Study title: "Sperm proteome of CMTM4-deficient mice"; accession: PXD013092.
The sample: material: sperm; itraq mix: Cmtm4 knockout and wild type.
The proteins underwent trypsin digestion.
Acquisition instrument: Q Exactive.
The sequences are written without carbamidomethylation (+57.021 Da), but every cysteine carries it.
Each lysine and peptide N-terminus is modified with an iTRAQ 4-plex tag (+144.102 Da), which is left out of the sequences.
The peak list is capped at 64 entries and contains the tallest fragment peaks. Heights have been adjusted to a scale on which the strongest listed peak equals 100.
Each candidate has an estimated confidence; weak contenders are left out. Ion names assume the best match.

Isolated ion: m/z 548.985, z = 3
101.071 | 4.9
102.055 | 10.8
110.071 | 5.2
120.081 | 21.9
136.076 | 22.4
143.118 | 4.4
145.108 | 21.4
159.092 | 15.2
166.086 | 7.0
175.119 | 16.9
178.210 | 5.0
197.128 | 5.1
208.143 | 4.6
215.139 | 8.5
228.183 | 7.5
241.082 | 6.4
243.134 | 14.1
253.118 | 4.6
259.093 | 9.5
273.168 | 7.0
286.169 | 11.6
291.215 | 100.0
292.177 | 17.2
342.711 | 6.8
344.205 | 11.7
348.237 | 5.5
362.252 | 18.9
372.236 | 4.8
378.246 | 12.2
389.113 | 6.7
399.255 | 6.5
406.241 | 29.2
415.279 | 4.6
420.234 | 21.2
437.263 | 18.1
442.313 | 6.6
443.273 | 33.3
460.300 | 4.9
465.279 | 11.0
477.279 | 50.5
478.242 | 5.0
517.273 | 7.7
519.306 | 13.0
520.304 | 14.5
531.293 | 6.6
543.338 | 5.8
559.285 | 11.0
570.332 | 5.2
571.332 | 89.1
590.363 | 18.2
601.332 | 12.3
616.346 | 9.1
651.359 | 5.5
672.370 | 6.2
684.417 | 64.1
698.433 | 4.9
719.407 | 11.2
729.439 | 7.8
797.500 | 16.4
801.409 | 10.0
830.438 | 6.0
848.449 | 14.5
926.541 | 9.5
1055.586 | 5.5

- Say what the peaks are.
  291.215 y1, 406.241 y2, 477.279 y3, 590.363 y4, 719.407 y5, 848.449 y6, 273.168 b1, 344.205 b2, 443.273 b3, 571.332 b4, 684.417 b5, 797.500 b6, 926.541 b7, 1055.586 b8, 830.438 y6-18, 415.279 a3, 543.338 a4, 215.139 int(LE-28), 241.082 int(EE-18), 243.134 int(LE), 259.093 int(EE), 101.071 imm Q, 102.055 imm E, 145.108 tag ion

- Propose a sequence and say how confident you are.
  QAVQILEELADK 99%

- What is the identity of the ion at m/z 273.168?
  You are looking at b1 at m/z 273.168, which corresponds to the first residue (Q), charge 1+.

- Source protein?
  Endophilin-A2 (Sh3gl1, Q62419), residues 228 to 239.

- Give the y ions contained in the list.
  y1, y2, y3, y4, y5 and y6.